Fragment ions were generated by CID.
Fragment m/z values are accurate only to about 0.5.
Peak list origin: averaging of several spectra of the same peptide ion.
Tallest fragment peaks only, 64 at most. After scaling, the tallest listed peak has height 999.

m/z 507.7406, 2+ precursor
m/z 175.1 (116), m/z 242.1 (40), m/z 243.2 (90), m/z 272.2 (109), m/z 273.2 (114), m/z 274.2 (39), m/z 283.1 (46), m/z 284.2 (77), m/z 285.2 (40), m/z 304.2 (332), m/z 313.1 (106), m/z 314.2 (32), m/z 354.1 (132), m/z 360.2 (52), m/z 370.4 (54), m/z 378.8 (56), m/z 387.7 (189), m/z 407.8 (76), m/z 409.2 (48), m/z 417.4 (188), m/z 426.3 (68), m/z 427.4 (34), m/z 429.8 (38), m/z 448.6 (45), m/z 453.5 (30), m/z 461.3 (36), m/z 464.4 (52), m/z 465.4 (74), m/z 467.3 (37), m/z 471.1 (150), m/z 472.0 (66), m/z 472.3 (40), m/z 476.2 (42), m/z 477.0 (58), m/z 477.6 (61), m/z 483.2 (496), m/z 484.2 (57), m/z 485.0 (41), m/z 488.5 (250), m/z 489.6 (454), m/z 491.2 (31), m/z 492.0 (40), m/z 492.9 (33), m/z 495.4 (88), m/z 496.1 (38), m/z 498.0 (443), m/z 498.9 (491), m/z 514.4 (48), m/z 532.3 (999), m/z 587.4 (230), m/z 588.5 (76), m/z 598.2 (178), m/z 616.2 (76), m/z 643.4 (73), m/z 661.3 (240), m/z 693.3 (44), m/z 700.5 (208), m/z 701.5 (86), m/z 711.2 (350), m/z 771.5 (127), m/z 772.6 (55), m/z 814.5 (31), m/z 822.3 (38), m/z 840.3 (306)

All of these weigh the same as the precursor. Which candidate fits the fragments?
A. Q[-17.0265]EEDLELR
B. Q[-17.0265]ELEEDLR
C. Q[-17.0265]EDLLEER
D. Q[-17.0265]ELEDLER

The peptide is Q[-17.0265]ELEDLER (D). In terms of matched b and y ions, the counts are 7 for A, 7 for B, 6 for C and 11 for D.

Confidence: secure
Explained peaks: 175.1 is y1 | 304.2 is y2 | 354.1 is b3 | 387.7 is y6++ | 417.4 is y3 | 483.2 is b4 | 484.2 is b4 iso1 | 498.9 is precursor-H2O++ | 532.3 is y4 | 598.2 is b5 | 661.3 is y5 | 693.3 is b6-H2O | 711.2 is b6 | 822.3 is b7-H2O | 840.3 is b7